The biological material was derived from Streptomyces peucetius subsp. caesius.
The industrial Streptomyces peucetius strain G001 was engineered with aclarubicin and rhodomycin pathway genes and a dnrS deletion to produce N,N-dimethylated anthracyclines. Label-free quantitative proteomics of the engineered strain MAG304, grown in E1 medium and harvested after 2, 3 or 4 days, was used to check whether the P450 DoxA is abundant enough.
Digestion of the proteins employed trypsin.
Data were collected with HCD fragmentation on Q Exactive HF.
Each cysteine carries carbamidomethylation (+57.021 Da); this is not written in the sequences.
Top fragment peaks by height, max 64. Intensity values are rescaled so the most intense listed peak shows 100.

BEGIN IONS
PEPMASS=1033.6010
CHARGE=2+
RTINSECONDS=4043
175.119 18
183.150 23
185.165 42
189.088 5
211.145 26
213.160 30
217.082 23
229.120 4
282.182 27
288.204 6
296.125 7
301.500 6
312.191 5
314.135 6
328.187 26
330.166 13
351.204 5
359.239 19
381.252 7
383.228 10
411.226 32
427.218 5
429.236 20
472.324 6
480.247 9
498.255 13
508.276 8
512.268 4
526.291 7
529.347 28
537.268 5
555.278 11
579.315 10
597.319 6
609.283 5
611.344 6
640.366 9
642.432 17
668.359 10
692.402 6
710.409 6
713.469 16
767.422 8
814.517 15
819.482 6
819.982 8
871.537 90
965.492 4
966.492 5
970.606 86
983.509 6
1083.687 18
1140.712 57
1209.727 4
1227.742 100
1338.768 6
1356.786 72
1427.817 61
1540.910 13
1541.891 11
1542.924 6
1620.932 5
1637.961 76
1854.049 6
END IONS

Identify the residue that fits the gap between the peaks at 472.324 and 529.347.
The difference is 57.023, which corresponds to glycine (G), residue mass 57.021.

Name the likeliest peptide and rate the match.
VIDTPLAESGIVGTAIGLALR
Probability correct: 99%

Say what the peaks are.
y1 175.119 | internal PL-CO 183.150 | a2 185.165 | internal DT-CO 189.088 | internal PL 211.145 | b2 213.160 | internal DT 217.082 | internal ID 229.120 | internal PLA 282.182 | y2 288.204 | internal DTP-H2O 296.125 | internal TPL 312.191 | internal DTP 314.135 | b3 328.187 | internal IDT 330.166 | y3 359.239 | internal TPLA 383.228 | b4-H2O 411.226 | internal IDTP 427.218 | b4 429.236 | y4 472.324 | internal PLAES 498.255 | b5-H2O 508.276 | b5 526.291 | y5 529.347 | internal PLAESG 555.278 | y6 642.432 | b7-H2O 692.402 | b7 710.409 | y7 713.469 | y8 814.517 | y17 2+ 819.482 | y17 2+ 13C 819.982 | y9 871.537 | b10-H2O 965.492 | b10-H2O 13C 966.492 | y10 970.606 | b10 983.509 | y11 1083.687 | y12 1140.712 | y13-H2O 1209.727 | y13 1227.742 | y14-H2O 1338.768 | y14 1356.786 | y15 1427.817 | y16 1540.910 | y17-NH3 1620.932 | y17 1637.961 | y19 1854.049